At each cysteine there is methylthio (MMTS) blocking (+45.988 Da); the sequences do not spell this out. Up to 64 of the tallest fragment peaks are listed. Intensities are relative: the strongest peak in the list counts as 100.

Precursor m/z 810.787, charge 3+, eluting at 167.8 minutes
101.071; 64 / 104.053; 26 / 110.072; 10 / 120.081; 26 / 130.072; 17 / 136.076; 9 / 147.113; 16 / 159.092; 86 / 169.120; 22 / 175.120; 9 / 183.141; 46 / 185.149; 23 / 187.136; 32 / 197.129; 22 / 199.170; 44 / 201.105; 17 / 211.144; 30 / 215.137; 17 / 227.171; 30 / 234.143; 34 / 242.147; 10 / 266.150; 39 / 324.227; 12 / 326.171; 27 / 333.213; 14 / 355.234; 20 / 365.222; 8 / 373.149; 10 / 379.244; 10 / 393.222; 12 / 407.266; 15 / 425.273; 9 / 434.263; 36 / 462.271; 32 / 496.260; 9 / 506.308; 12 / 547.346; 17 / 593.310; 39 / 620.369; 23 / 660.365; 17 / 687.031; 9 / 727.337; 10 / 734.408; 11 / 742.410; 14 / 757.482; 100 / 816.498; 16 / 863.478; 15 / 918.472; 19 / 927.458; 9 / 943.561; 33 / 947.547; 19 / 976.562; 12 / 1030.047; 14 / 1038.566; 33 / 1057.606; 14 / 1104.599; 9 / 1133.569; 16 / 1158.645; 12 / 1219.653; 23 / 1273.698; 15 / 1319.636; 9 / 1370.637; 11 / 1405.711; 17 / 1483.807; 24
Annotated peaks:
* 101.071 = immonium Q
* 104.053 = immonium M
* 147.113 = y(1)
* 159.092 = immonium W
* 197.129 = int. PV
* 211.144 = int. PL
* 215.137 = int. LT
* 234.143 = y(2)
* 266.150 = int. PPA
* 324.227 = int. PLL
* 326.171 = int. PLD
* 333.213 = y(3)
* 355.234 = b(3)
* 379.244 = y(7)^2+
* 425.273 = int. PLLT
* 434.263 = y(4)
* 462.271 = int. PPAPV
* 496.260 = int. PAPVM
* 547.346 = y(5)
* 593.310 = int. PPAPVM
* 620.369 = b(6)
* 727.337 = int. PLDTNW
* 742.410 = y(13)^2+
* 757.482 = y(7)
* 816.498 = b(8)
* 943.561 = y(8)
* 947.547 = b(9)
* 1030.047 = y(19)-17^2+
* 1038.566 = y(19)^2+
* 1057.606 = y(9)
* 1158.645 = y(10)
* 1483.807 = y(13)
Candidates, best first:
1. LLQPPAPVMPLDTNWPLLTVSK | almost certain
Modified residues: none
Formula: C114H184N26O30S
Observed mass: 2429.339 Da

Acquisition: Sample organism: Gallus gallus. Recorded for this sample: strain: specific-pathogen-free White Leghorn; material: spleen; time: 4 days post-infection. The digest was prepared with trypsin. The instrument in this experiment was Q Exactive.